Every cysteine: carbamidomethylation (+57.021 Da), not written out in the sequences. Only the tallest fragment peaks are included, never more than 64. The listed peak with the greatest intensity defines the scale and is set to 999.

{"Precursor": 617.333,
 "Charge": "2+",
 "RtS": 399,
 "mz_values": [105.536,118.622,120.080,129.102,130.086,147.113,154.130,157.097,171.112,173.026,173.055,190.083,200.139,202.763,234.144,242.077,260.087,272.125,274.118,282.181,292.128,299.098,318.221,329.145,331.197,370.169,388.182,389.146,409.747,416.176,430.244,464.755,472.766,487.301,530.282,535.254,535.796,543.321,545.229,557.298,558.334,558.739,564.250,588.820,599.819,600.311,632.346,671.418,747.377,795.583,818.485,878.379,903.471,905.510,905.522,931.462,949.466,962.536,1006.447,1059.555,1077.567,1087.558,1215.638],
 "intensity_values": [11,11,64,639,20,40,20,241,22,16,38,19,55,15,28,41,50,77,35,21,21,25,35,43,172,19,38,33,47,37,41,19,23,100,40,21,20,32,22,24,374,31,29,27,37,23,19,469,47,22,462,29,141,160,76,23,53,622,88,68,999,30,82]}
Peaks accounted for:
ion	m/z
imm(F)	120.08
a2	129.10
y1-NH3	130.09
y1	147.11
b2	157.10
DG internal	173.06
y2	234.14
DGS-H2O internal	242.08
DGS internal	260.09
b3	272.13
GSF-H2O internal	274.12
GSF internal	292.13
b4	329.15
y3	331.20
a5	388.18
y7++	409.75
b5	416.18
y9-H2O++	472.77
y4	487.30
y10-H2O++	530.28
b6-H2O	545.23
y5	558.33
y11++	588.82
y6	671.42
y7	818.49
b9	903.47
y8	905.52
y9	962.54
y10-H2O	1059.56
y10	1077.57
b11	1087.56
Putative peptide: GVDGSFLARPSK
ID confidence: secure
Matched intensity: 82%
Bonds covered: 11 of 11
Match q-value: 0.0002
Neutral mass: 1232.651 Da
Residues whose order the peaks leave open: none

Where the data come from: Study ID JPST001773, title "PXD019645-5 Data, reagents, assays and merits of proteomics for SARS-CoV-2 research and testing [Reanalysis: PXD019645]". Proteolysis: trypsin. Acquired on Orbitrap Fusion Lumos.